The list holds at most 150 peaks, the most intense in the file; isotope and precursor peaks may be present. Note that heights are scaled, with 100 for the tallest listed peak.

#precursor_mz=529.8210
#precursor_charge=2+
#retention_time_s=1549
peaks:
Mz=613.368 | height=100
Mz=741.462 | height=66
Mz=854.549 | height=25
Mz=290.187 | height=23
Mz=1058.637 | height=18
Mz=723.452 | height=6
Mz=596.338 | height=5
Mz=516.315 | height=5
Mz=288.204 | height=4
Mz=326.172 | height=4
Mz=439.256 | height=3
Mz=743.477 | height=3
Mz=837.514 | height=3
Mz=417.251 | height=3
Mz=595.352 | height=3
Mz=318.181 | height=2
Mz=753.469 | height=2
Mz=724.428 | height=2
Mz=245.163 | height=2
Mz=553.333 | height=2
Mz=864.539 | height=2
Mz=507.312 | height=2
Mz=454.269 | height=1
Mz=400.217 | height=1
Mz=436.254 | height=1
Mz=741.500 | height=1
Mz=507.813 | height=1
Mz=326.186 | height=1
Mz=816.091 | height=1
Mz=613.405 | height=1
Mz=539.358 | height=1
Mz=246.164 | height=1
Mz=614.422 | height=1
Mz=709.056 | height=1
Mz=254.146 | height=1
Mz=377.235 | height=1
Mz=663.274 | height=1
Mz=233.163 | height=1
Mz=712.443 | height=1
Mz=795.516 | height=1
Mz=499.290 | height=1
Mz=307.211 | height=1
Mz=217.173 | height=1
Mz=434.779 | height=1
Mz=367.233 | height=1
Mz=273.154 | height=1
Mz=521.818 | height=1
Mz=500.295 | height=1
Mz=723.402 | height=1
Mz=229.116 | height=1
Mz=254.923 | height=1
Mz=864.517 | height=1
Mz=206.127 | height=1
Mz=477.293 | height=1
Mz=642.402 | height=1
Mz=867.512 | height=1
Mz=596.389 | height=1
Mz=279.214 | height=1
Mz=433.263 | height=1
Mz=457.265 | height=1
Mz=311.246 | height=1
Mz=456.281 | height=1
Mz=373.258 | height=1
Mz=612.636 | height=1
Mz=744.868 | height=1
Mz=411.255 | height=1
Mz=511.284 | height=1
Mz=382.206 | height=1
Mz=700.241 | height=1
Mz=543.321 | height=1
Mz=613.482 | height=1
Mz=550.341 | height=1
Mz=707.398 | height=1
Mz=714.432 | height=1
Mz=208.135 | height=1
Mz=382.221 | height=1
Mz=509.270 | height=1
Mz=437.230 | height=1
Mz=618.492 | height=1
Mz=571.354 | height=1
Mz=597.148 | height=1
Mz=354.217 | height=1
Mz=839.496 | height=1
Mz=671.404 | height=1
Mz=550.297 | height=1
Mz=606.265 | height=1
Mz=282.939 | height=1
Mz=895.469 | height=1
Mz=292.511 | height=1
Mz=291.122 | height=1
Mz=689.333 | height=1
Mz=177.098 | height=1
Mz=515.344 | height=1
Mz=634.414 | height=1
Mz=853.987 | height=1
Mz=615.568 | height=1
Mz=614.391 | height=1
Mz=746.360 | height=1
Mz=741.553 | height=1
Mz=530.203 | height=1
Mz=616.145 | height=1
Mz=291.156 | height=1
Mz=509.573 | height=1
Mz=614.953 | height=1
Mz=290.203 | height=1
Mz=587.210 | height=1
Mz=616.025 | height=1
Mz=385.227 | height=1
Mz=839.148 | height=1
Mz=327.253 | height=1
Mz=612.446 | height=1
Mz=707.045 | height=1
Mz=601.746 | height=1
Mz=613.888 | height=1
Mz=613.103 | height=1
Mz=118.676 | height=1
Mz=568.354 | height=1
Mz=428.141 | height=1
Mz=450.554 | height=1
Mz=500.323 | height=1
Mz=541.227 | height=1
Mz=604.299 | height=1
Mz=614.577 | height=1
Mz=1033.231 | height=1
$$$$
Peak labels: 288.20 -> y2+ +LR, 417.25 -> y3+ +E, 516.32 -> y4+ +V, 613.37 -> y5+ +P, 741.46 -> y6+ +K, 854.55 -> y7+ +L, 318.18 -> b2+ +[Carbamidomethyl]-FL, 642.40 -> b5+ +KPV, 400.22 -> y3-NH3+, 499.29 -> y4-NH3+, 595.35 -> y5-H2O+, 596.34 -> y5-NH3+, 723.45 -> y6-H2O+, 837.51 -> y7-NH3+, 290.19 -> a2+, 1058.64 -> precursor+, 326.17 -> internal-PVE, 439.26 -> internal-PVEL, 454.27 -> internal-KPVE
Top hit: [Carbamidomethyl]-FLKPVELR
Probability: 0.85
Other candidates: n/a
Precursor mass error: -0.9 ppm
Backbone bonds with an ion: 6 of 7
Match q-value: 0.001
Source protein: Tight junction protein 1 (Tjp1, P39447)
Residues: 1704-1711
Taxon: Mus musculus

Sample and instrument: The sample derives from Mus musculus. Sample details: material: bone marrow myeloma cells; treatment: immunoprecipitation with anti-YBX1 antibody; extract: YBX1 immunoprecipitate, in-gel trypsin digest. enzyme=trypsin. Fragment spectra were generated by CID and measured on Q Exactive HF.